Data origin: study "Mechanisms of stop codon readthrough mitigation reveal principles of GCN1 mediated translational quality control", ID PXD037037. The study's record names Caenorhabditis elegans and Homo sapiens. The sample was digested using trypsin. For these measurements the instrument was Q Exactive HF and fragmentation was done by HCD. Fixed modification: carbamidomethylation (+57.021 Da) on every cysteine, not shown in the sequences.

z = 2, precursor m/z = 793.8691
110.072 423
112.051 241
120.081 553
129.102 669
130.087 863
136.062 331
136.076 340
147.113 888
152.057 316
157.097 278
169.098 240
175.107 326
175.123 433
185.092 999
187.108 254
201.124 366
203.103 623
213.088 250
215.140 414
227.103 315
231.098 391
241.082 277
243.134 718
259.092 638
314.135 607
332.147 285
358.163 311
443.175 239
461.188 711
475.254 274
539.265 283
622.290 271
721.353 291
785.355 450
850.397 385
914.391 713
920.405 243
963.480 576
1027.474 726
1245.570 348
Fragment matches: 147.11: y1; 475.25: y4; 622.29: y5; 785.36: y6; 914.39: y7; 1027.47: y8; 203.10: b2; 332.15: b3; 461.19: b4; 129.10: y1-H2O; 130.09: y1-NH3; 721.35: y6-CH4SO; 850.40: y7-CH4SO; 963.48: y8-CH4SO; 185.09: b2-H2O; 314.14: b3-H2O; 443.18: b4-H2O; 175.11: a2; 213.09: internal TE-H2O; 215.14: internal IE-CO; 231.10: internal TE; 241.08: internal EE-H2O; 243.13: internal IE; 259.09: internal EE; 358.16: internal EEV; 136.08: Imm-Y
First choice: TTEEVIEYM(ox)NDVK - confident
Modifications: oxidation on M9; Molecular formula: C67H107N15O27S; Protein match: Putative rRNA methyltransferase (CELE_H06I04.3, Q9N5N9); Protein's organism: Caenorhabditis elegans; Measured neutral mass: 1585.724 Da; Order taken from the database: N10-V12